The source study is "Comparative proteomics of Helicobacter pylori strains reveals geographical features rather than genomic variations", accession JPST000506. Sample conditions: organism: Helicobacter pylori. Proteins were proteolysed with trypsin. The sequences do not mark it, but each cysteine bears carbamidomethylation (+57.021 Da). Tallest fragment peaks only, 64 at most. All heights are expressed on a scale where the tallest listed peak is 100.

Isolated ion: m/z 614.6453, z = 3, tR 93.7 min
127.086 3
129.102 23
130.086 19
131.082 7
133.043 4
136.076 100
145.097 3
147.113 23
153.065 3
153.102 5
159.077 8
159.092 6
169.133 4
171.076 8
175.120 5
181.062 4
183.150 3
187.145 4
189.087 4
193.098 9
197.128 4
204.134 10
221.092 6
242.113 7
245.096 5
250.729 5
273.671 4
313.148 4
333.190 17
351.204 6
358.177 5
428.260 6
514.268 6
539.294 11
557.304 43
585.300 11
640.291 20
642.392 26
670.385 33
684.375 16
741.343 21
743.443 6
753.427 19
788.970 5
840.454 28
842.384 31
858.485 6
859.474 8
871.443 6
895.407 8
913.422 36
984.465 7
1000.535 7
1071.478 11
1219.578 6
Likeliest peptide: ERGITITSAATTCFWK
Match probability: 99%
Other contenders: none close
Mods: only the fixed ones
Theoretical neutral mass: 1840.9142 Da
Mass error: -0.1 ppm
Intensity explained: 62%
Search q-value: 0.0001
Taxon: Helicobacter pylori
Measured neutral mass: 1840.914 Da
Labelled peaks: 129.102 -> y1-H2O | 130.086 -> y1-NH3 | 131.082 -> int. SA-CO | 133.043 -> Imm-C(cam) | 147.113 -> y1 | 159.077 -> int. SA | 159.092 -> Imm-W | 171.076 -> int. TS-H2O | 189.087 -> int. TS | 333.190 -> y2 | 428.260 -> int. RGIT | 539.294 -> b5-H2O | 557.304 -> b5 | 640.291 -> y4 | 642.392 -> a6 | 670.385 -> b6 | 741.343 -> y5 | 753.427 -> b7-H2O | 840.454 -> b8-H2O | 842.384 -> y6 | 858.485 -> b8 | 895.407 -> y7-H2O | 913.422 -> y7 | 984.465 -> y8 | 1000.535 -> b10 | 1071.478 -> y9